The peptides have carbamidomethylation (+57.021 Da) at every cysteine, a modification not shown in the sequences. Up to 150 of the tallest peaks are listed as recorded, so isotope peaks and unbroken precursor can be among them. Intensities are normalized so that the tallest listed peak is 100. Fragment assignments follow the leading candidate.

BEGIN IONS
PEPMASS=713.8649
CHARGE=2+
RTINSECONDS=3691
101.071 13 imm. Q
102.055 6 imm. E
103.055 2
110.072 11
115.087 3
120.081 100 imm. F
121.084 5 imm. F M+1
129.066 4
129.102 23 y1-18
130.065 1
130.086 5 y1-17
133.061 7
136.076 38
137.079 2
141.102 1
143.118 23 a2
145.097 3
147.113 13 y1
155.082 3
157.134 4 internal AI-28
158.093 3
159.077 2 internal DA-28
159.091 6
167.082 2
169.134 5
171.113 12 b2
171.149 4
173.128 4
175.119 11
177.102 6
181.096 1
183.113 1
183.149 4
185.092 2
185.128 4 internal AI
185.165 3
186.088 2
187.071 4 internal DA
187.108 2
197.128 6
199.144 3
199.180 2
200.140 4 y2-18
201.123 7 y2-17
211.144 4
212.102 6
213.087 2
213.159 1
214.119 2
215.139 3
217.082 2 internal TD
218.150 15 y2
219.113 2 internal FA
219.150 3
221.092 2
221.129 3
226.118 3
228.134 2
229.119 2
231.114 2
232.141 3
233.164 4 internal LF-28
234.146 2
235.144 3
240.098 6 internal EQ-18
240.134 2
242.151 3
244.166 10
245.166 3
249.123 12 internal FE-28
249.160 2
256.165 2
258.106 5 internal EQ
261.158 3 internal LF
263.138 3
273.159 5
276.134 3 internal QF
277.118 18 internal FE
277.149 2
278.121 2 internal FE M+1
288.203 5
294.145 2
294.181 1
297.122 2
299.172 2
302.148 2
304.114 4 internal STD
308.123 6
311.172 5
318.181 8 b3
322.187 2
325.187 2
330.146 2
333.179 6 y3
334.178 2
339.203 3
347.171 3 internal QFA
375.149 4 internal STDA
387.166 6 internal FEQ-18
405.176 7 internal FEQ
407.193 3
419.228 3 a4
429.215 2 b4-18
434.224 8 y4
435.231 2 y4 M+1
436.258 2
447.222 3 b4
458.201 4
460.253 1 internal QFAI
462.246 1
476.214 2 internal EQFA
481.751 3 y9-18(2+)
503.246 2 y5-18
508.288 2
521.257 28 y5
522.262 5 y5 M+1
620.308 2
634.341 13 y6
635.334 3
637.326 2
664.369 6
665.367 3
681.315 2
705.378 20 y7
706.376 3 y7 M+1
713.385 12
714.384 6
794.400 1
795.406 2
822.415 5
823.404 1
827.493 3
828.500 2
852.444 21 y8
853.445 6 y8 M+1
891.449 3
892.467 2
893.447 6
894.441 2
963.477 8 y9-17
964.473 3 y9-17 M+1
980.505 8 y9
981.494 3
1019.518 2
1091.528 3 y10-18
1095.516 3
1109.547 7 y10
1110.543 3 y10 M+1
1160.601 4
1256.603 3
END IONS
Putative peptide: GLFEQFAISTDAK
Estimated confidence: 99%
Next best: none close
Modifications: none | Chemical formula: C65H99N15O21 | Calculated monoisotopic mass: 1425.7140 Da | Matched intensity: 59% | Bond coverage: 11 of 12 | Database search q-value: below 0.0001 | From protein: Uncharacterized protein (PTTT1_LOCUS9026, A0A8J9S419) | Position in protein: 416-428

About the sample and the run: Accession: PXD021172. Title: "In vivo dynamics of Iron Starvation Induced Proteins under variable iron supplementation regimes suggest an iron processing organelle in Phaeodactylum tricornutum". The sample is from Phaeodactylum tricornutum. The digestion used trypsin. The mass spectrometer used for acquisition was Q Exactive Plus.